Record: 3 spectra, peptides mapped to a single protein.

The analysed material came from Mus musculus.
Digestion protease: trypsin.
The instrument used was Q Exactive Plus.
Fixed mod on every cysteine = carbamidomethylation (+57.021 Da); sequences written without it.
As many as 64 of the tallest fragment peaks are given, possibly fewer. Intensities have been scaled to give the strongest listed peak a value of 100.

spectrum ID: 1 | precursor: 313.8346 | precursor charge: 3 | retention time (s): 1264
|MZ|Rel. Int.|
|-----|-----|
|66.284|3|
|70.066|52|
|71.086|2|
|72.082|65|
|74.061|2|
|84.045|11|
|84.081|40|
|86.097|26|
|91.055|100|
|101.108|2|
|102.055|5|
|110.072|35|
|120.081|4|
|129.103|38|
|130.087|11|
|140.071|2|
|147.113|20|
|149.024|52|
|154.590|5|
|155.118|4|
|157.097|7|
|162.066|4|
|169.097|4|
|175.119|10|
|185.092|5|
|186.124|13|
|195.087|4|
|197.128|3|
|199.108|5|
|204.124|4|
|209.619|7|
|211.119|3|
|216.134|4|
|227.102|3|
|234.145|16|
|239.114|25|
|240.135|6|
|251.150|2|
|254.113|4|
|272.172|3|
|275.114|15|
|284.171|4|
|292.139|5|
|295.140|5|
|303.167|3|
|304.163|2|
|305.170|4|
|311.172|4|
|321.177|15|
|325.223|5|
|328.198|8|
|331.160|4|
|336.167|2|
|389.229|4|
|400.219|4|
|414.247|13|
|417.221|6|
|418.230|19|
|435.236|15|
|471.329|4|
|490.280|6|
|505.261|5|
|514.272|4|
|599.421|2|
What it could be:
1. HTPVSPSSK (0.99)
Peaks accounted for:
| m/z | ion |
|---|---|
| 70.066 | imm. P |
| 72.082 | imm. V |
| 74.061 | y1++ |
| 84.081 | imm. K-NH3 |
| 101.108 | imm. K |
| 110.072 | imm. H |
| 129.103 | y1-H2O+ |
| 130.087 | y1-NH3+ |
| 147.113 | y1+ |
| 157.097 | SP-CO internal |
| 185.092 | SP internal |
| 197.128 | PV internal |
| 199.108 | TP internal |
| 209.619 | y4++ |
| 211.119 | a2+ |
| 216.134 | y2-H2O+ |
| 234.145 | y2+ |
| 239.114 | b2+ |
| 303.167 | y3-H2O+ |
| 321.177 | y3+ |
| 336.167 | b3+ |
| 400.219 | y4-H2O+ |
| 417.221 | b4-H2O+ |
| 418.230 | y4+ |
| 435.236 | b4+ |
| 505.261 | y5+ |

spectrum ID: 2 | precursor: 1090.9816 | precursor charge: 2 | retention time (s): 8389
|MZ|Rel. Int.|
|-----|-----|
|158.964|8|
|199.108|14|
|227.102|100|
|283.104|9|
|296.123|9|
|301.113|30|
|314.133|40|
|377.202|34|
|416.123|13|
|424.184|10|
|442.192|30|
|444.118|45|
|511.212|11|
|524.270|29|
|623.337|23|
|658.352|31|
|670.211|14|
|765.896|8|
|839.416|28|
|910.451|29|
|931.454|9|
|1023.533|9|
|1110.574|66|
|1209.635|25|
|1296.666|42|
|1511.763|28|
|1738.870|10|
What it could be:
1. (pyro)-QDGCPESQSVSLASEVFTEK (0.99)
Peaks accounted for:
| m/z | ion |
|---|---|
| 199.108 | PE-CO internal |
| 227.102 | PE internal |
| 296.123 | PES-H2O internal |
| 314.133 | PES internal |
| 377.202 | y3+ |
| 416.123 | a4+ |
| 442.192 | PESQ internal |
| 444.118 | b4+ |
| 524.270 | y4+ |
| 623.337 | y5+ |
| 670.211 | b6+ |
| 839.416 | y7+ |
| 910.451 | y8+ |
| 1023.533 | y9+ |
| 1110.574 | y10+ |
| 1209.635 | y11+ |
| 1296.666 | y12+ |
| 1511.763 | y14+ |

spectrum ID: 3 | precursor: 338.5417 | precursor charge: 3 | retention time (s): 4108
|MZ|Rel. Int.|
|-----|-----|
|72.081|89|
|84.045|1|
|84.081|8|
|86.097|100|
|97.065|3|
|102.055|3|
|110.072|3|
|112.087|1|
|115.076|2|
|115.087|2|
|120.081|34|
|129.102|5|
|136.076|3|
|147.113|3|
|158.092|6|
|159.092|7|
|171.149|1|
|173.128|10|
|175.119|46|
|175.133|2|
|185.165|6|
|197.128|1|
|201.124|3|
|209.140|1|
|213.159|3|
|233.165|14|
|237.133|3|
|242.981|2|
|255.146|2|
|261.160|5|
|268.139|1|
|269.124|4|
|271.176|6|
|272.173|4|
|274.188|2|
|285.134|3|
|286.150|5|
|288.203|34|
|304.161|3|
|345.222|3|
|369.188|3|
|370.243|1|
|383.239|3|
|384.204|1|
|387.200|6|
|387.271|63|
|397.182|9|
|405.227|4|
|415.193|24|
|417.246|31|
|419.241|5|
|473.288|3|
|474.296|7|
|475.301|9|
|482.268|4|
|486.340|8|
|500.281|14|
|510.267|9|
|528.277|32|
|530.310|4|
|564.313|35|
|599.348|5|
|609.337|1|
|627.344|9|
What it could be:
1. ERELVVLR (0.99)
Peaks accounted for:
| m/z | ion |
|---|---|
| 72.081 | imm. V |
| 84.045 | imm. E-H2O |
| 86.097 | imm. L/I |
| 102.055 | a1+ |
| 112.087 | imm. R-NH3 |
| 158.092 | y1-NH3+ |
| 175.119 | y1+ |
| 185.165 | LV-CO internal |
| 213.159 | LV internal |
| 268.139 | b2-H2O+ |
| 269.124 | b2-NH3+ |
| 271.176 | y2-NH3+ |
| 286.150 | b2+ |
| 288.203 | y2+ |
| 370.243 | y3-NH3+ |
| 387.200 | a3+ |
| 387.271 | y3+ |
| 397.182 | b3-H2O+ |
| 415.193 | b3+ |
| 486.340 | y4+ |
| 500.281 | a4+ |
| 510.267 | b4-H2O+ |
| 528.277 | b4+ |
| 599.348 | a5+ |
| 609.337 | b5-H2O+ |
| 627.344 | b5+ |

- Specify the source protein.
  Ankyrin-2 (Ank2, Q8C8R3).